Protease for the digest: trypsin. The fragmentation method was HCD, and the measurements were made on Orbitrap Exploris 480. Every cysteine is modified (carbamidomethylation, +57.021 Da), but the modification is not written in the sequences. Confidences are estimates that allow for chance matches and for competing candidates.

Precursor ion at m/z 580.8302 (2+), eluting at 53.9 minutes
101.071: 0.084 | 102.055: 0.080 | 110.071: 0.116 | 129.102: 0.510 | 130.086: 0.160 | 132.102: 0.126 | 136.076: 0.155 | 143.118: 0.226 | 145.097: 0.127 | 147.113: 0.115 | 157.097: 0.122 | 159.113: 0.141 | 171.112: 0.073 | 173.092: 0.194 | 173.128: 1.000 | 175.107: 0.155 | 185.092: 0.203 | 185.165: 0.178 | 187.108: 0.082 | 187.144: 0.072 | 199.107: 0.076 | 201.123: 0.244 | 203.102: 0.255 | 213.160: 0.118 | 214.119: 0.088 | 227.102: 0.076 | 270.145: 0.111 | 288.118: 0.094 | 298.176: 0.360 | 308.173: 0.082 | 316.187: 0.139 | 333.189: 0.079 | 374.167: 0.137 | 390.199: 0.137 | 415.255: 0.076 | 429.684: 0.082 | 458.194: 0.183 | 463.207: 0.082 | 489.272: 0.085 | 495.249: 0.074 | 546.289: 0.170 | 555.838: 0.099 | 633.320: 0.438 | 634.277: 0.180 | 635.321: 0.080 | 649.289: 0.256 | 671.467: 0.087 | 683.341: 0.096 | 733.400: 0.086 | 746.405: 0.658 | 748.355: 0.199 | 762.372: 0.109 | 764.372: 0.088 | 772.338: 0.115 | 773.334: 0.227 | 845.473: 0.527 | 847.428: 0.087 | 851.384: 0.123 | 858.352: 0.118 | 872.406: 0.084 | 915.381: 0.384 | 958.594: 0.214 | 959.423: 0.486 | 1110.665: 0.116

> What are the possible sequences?
TTIVLSGVNEK 99%

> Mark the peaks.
{"746.41": "y7", "845.47": "y8", "129.10": "y1-H2O", "633.32": "y6", "298.18": "b3-H2O", "203.10": "b2", "185.09": "b2-H2O", "546.29": "y5", "130.09": "y1-NH3", "175.11": "a2", "316.19": "b3", "390.20": "y3", "147.11": "y1", "489.27": "y4", "102.06": "immonium E", "415.26": "b4"}
Probably co-isolated: EGEVVWQCR, 2+, precursor 581.77. Ions: y3 463.21, y4 649.29, y5 748.36, y6 847.43